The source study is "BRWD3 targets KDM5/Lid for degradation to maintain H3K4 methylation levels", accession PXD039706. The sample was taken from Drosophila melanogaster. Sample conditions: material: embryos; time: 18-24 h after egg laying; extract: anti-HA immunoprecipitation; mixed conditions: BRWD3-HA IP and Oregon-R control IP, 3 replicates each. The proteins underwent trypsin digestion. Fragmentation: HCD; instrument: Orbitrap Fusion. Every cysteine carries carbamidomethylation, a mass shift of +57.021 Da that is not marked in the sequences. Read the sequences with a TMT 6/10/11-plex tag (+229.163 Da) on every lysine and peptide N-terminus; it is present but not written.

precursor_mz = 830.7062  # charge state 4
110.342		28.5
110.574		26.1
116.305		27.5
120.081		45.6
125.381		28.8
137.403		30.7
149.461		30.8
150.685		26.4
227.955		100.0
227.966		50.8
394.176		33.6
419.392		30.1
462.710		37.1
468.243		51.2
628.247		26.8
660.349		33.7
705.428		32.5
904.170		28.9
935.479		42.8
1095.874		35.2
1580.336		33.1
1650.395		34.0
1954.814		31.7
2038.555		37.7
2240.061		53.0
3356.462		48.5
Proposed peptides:
- STNQFQIFYTALLYNGNPITVTDLK (60%)
- anything else (40%)
Measured neutral mass: 3318.796 Da
Fragment assignments:
mz,ion
120.081,Imm-F
660.349,b4
705.428,y4
935.479,b6